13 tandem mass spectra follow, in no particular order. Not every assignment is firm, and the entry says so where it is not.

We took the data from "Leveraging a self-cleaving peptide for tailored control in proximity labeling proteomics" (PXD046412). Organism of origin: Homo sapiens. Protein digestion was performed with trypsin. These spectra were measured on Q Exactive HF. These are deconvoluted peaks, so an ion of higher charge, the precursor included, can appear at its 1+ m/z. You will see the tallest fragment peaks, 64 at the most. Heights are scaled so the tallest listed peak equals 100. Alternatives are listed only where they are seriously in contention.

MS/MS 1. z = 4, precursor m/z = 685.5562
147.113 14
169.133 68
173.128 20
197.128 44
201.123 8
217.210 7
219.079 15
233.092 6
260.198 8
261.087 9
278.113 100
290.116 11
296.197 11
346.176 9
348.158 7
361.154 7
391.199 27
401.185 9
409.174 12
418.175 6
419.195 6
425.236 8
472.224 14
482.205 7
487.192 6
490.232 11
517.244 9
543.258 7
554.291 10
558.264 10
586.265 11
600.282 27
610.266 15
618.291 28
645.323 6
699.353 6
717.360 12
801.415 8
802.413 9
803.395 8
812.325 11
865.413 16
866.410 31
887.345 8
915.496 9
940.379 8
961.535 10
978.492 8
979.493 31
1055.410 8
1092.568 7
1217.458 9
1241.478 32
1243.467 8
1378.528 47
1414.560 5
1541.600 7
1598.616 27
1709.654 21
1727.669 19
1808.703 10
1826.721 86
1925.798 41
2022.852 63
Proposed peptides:
* SIM[+15.9949]AAAGVPVVEGYHGEDQSDQC[+119.0041]LK (prob. 40%)
Annotated peaks:
147.113 → y1
169.133 → int(VP-CO)
173.128 → a2
197.128 → int(VP)
201.123 → b2
219.079 → int(M[+15.9949]A)
233.092 → y3-NH3++
260.198 → y2
290.116 → int(M[+15.9949]AA)
296.197 → int(VPV)
348.158 → b3
361.154 → int(M[+15.9949]AAA)
391.199 → a4
401.185 → b4-H2O
419.195 → b4
425.236 → int(PVVE)
472.224 → b5-H2O
482.205 → y3
487.192 → int(EGYH)
490.232 → b5
543.258 → b6-H2O
554.291 → b7-CH4SO
600.282 → b7-H2O
610.266 → y4
618.291 → b7
645.323 → int(PVVEGY)
699.353 → b8-H2O
717.360 → b8
812.325 → y6
940.379 → y7
1055.410 → y8
1241.478 → y10
1378.528 → y11
1541.600 → y12
1598.616 → y13
1709.654 → y14-H2O
1727.669 → y14
1808.703 → y15-H2O
1826.721 → y15
1925.798 → y16
2022.852 → y17

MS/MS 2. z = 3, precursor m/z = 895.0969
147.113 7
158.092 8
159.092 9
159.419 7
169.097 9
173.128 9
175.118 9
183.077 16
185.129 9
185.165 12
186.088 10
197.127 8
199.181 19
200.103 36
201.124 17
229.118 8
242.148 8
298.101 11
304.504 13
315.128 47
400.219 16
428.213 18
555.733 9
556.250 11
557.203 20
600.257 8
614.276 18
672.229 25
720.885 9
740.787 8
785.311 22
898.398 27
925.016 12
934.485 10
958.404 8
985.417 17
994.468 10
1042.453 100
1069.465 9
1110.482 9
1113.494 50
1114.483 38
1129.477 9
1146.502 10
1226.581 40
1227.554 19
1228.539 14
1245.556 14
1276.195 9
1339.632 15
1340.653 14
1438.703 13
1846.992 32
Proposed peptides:
* AQDIEAGDGTTSVVIIAGSLLDSC[+119.0041]TK (prob. 40%)
Annotated peaks:
147.113 → y1
173.128 → int(SL-CO)
183.077 → b2-NH3
185.129 → int(IA)
200.103 → b2
201.124 → int(SL)
229.118 → int(DI)
242.148 → int(IAG)
298.101 → b3-NH3
315.128 → b3
400.219 → a4
428.213 → b4
557.203 → y4
672.229 → y5
785.311 → y6
898.398 → y7
958.404 → b10
985.417 → y8
1042.453 → y9
1113.494 → y10
1129.477 → b12-NH3
1146.502 → b12
1226.581 → y11
1227.554 → b13-H2O
1228.539 → b13-NH3
1245.556 → b13
1438.703 → y13

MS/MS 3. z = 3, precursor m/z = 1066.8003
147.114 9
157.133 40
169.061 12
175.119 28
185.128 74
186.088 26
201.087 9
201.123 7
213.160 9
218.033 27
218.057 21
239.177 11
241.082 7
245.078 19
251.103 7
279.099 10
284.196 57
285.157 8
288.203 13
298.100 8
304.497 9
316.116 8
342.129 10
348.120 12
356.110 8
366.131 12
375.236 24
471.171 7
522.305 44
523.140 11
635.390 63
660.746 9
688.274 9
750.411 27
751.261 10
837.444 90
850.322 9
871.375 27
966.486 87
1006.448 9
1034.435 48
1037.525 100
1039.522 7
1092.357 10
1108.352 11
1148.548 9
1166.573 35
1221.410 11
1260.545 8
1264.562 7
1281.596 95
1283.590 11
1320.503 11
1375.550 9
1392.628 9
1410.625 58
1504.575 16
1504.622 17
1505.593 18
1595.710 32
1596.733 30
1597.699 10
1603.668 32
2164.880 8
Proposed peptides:
* ALVLDC[Cysteinyl]HYPEDEVGQEDEAESDIFSIR (prob. 85%)
Mass error: -0.5 ppm
Source protein: Complement component 1 Q subcomponent-binding protein, mitochondrial (C1QBP, Q07021)
Location: 181-207
Annotated peaks:
157.133 → a2
175.119 → y1
185.128 → b2
186.088 → int(GQ)
201.087 → int(EA)
201.123 → int(SI)
213.160 → int(LV)
245.078 → int(ED)
284.196 → b3
285.157 → int(VGQ)
288.203 → y2
298.100 → int(DEA-H2O)
316.116 → int(DEA)
342.129 → int(PED)
375.236 → y3
471.171 → int(PEDE)
522.305 → y4
523.140 → int(C[Cysteinyl]HY)
635.390 → y5
688.274 → b11++
750.411 → y6
837.444 → y7
871.375 → b7
966.486 → y8
1006.448 → a8
1034.435 → b8
1037.525 → y9
1148.548 → y10-H2O
1166.573 → y10
1260.545 → b10
1264.562 → y11-NH3
1281.596 → y11
1375.550 → b11
1392.628 → y12-H2O
1410.625 → y12
1504.622 → b12
1595.710 → y14
1603.668 → b13

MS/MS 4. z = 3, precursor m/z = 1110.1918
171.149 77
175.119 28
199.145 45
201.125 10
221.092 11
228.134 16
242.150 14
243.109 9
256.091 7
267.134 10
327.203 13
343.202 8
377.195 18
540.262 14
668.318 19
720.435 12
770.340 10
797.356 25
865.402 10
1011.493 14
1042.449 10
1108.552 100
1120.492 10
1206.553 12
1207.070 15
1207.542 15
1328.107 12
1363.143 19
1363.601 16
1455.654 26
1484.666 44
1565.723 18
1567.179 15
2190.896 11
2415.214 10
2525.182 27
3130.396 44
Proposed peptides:
* VVYGGGAAEIS[Dehydrated]CALAVSQEADKCP[Oxidation]TLEQYAMR (prob. 40%)
Annotated peaks:
171.149 → a2
175.119 → y1
199.145 → b2
221.092 → int(YG)
243.109 → int(GGGA)
377.195 → y3
540.262 → y4
668.318 → y5
797.356 → y6
1011.493 → y8
1206.553 → y22++
1363.143 → y25++
1455.654 → y28++
1565.723 → y30++
2525.182 → y23
3130.396 → y30

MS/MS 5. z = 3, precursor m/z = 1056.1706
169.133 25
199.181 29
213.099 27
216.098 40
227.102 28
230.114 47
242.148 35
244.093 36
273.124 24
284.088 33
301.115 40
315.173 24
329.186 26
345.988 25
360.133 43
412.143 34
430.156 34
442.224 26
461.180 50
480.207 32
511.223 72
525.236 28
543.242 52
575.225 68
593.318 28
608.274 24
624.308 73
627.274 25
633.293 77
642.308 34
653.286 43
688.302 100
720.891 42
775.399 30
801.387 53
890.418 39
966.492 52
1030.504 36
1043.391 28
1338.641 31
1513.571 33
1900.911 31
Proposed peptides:
* EGDQIVGATIYFDNLQSGEVTQLLNTM[Oxidation]GH (prob. 90%)
Mass error: -0.8 ppm
Source protein: Neuroblast differentiation-associated protein AHNAK (AHNAK, Q09666)
Location: 51-79
Annotated peaks:
213.099 → y2
216.098 → int(QS)
230.114 → int(TQ)
242.148 → int(QI)
244.093 → int(DQ)
284.088 → b3-H2O
301.115 → int(GDQ)
360.133 → y3
412.143 → b4-H2O
430.156 → b4
461.180 → y4
511.223 → y5-CH4SO
525.236 → b5-H2O
543.242 → b5
575.225 → y5
624.308 → b6-H2O
642.308 → b6
688.302 → y6
801.387 → y7
966.492 → b10-H2O
1030.504 → y9

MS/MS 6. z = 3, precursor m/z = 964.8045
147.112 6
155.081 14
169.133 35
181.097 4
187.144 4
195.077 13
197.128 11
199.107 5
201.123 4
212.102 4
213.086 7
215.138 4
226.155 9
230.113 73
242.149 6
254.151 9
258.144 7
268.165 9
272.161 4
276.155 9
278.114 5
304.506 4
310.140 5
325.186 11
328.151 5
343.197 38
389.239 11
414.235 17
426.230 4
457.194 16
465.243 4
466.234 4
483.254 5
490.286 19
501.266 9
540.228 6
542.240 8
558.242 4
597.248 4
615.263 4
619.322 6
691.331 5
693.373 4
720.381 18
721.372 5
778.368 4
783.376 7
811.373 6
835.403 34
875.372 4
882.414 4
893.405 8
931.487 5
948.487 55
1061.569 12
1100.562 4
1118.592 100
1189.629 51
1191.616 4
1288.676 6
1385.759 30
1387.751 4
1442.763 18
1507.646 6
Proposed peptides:
* TQLASW[Trp->Kynurenin]SDPTEETGPVAGILDTETLEK (prob. 90%)
Mass error: -0.2 ppm
Source protein: Plectin (PLEC, Q15149)
Location: 4402-4428
Annotated peaks:
147.112 → y1
155.081 → int(GP)
169.133 → int(PV-CO)
181.097 → int(PT-H2O)
187.144 → int(TL-CO)
197.128 → int(PV)
199.107 → int(PT)
212.102 → b2-H2O
213.086 → b2-NH3
215.138 → int(TL)
230.113 → b2
242.149 → int(QL)
254.151 → int(GPV)
258.144 → y2-H2O
268.165 → int(PVA)
272.161 → int(LAS)
276.155 → y2
278.114 → int(SW[Trp->Kynurenin])
310.140 → int(PTE-H2O)
325.186 → b3-H2O
328.151 → int(PTE)
343.197 → b3
389.239 → y3
414.235 → b4
457.194 → int(PTEE)
466.234 → y8-NH3++
483.254 → b5-H2O
490.286 → y4
501.266 → b5
558.242 → int(PTEET)
615.263 → int(PTEETG)
619.322 → y5
693.373 → y13++
720.381 → y6
778.368 → b7
835.403 → y7
893.405 → b8
948.487 → y8
1061.569 → y9
1118.592 → y10
1189.629 → y11
1385.759 → y13
1442.763 → y14
1507.646 → b14

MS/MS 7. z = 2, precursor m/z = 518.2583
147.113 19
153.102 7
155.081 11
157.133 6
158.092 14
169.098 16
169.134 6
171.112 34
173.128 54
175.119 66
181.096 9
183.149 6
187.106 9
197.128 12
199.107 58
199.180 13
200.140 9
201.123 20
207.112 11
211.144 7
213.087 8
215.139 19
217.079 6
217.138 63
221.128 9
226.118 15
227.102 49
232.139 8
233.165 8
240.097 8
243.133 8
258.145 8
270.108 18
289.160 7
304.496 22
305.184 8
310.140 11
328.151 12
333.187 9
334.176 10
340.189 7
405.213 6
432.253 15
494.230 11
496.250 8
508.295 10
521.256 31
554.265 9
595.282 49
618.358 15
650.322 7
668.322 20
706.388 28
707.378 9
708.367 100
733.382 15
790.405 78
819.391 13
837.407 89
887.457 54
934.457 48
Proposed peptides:
* TPELTW[Trp->Kynurenin]ER (prob. 85%)
Mass error: -1.2 ppm
Annotated peaks:
158.092 → y1-NH3
171.112 → a2
175.119 → y1
181.096 → b2-H2O
199.107 → b2
310.140 → b3-H2O
328.151 → b3
340.189 → int(PEL)
405.213 → int(LTW[Trp->Kynurenin])
494.230 → y3
595.282 → y4
708.367 → y5
819.391 → y6-H2O
837.407 → y6
934.457 → y7

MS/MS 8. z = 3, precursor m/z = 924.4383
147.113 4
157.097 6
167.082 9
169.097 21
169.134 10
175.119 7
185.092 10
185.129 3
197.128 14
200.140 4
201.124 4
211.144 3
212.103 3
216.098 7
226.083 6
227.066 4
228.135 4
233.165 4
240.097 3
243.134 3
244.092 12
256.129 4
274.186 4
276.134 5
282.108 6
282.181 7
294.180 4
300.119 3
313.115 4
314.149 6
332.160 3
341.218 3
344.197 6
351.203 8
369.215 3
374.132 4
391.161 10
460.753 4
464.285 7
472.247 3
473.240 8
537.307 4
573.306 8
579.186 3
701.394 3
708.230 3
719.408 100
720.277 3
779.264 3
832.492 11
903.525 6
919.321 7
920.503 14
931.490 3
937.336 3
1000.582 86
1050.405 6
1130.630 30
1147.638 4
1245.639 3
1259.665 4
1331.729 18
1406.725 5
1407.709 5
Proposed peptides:
* NEC[+119.0041]LEAGTLFQDPSFPAIPSALGFK (prob. 40%)
Annotated peaks:
147.113 → y1
157.097 → int(PS-CO)
167.082 → int(PS-H2O)
169.097 → int(PA)
185.092 → int(PS)
185.129 → int(AI)
211.144 → int(IP)
216.098 → a2
226.083 → b2-H2O
227.066 → b2-NH3
243.134 → int(LE)
244.092 → b2
256.129 → int(PSA)
276.134 → int(FQ)
282.108 → int(DPS-H2O)
282.181 → int(PAI)
294.180 → y2
300.119 → int(DPS)
314.149 → int(PSF-H2O)
332.160 → int(PSF)
351.203 → y3
369.215 → int(AIPS)
391.161 → int(FQD)
464.285 → y4
579.186 → b4
701.394 → y7-H2O
708.230 → b5
719.408 → y7
779.264 → b6
832.492 → y8
903.525 → y9
919.321 → b8-H2O
937.336 → b8
1000.582 → y10
1050.405 → b9
1130.630 → y11-NH3
1147.638 → y11
1331.729 → y13

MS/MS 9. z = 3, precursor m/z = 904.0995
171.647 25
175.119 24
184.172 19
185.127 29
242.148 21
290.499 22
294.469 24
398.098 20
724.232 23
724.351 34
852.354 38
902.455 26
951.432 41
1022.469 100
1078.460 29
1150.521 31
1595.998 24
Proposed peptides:
* IATLDM[+15.9949]SSDQIAANLQAVINEVC[+119.0041]R (prob. 35%)
Annotated peaks:
175.119 → y1
185.127 → b2
242.148 → int(QI)
852.354 → y6
951.432 → y7
1022.469 → y8
1078.460 → b10
1150.521 → y9

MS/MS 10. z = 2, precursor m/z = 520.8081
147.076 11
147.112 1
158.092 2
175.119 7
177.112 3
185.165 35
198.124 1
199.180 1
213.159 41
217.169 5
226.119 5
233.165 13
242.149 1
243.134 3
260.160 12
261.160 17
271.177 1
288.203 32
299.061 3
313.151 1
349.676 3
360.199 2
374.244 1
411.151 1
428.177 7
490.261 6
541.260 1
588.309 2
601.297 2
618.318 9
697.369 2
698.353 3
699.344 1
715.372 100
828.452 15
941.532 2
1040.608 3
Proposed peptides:
* VLIPQSDLR (prob. 99%)
Mass error: -0.9 ppm
Source protein: Pre-mRNA-processing-splicing factor 8 (PRPF8, Q6P2Q9)
Location: 1333-1341
Annotated peaks:
158.092 → y1-NH3
175.119 → y1
185.165 → a2
198.124 → int(PQ-CO)
213.159 → b2
226.119 → int(PQ)
271.177 → y2-NH3
288.203 → y2
313.151 → int(PQS)
349.676 → y6-NH3++
428.177 → int(PQSD)
490.261 → y4
541.260 → int(PQSDL)
601.297 → y5-NH3
618.318 → y5
715.372 → y6
828.452 → y7
941.532 → y8
1040.608 → parent

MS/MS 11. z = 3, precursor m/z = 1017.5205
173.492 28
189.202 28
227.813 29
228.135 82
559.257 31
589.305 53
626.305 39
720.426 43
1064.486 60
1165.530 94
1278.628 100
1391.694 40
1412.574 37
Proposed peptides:
* NLPGLILTSEHC[+71.0371]NEGVQLPLSSLSQDSK (prob. 55%)
Annotated peaks:
228.135 → b2
1165.530 → y21++
1278.628 → y23++

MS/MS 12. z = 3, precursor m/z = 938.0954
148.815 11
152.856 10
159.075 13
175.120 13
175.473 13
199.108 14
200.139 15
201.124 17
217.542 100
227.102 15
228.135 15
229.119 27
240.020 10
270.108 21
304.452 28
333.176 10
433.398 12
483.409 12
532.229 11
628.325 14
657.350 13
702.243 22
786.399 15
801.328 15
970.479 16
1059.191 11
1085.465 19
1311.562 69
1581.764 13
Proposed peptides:
* IDATQVEVNPFGETPEGQVVC[+119.0041]FDAK (prob. 40%)
Annotated peaks:
200.139 → y2-H2O
201.124 → a2
229.119 → b2
333.176 → y3
628.325 → b6
702.243 → y5
801.328 → y6
970.479 → b9
1085.465 → y9
1311.562 → y11
1581.764 → b15-NH3

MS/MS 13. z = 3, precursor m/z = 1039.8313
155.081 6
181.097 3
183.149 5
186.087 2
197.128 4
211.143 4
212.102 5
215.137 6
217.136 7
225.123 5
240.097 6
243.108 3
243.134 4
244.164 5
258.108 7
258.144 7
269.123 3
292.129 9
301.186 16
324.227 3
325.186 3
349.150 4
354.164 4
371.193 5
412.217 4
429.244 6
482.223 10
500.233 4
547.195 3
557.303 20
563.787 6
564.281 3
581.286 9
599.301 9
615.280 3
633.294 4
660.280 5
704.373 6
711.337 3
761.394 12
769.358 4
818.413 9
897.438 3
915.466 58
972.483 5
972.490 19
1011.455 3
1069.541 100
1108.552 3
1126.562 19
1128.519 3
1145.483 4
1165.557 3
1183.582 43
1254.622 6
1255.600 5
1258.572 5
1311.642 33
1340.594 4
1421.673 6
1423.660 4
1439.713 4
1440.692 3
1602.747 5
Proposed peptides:
* ELEQVC[Cysteinyl]NPIISGLYQGAGGPGPGGFGAQGPK (prob. 85%)
Mass error: +0.8 ppm
Source protein: Heat shock 70 kDa protein 1A (HSPA1A, P0DMV8)
Location: 598-628
Annotated peaks:
155.081 → int(GP)
183.149 → int(PI-CO)
186.087 → int(QG)
211.143 → int(PI)
212.102 → int(NP)
215.137 → a2
225.123 → b2-H2O
240.097 → int(EQ-H2O)
243.108 → int(GAGG)
243.134 → b2
244.164 → y2
258.108 → int(EQ)
258.144 → int(ISG)
269.123 → int(GGPG)
292.129 → int(YQ)
301.186 → y3
324.227 → int(PII)
325.186 → int(NPI)
349.150 → int(YQG)
354.164 → b3-H2O
371.193 → int(LEQ)
412.217 → y4-NH3
429.244 → y4
482.223 → b4-H2O
500.233 → b4
547.195 → int(C[Cysteinyl]NPI)
557.303 → y6
563.787 → y13++
581.286 → b5-H2O
599.301 → b5
704.373 → y7
761.394 → y8
818.413 → y9
915.466 → y10
972.490 → y11
1069.541 → y12
1126.562 → y13
1145.483 → b9
1183.582 → y14
1254.622 → y15
1258.572 → b10
1311.642 → y16
1439.713 → y17
1602.747 → y18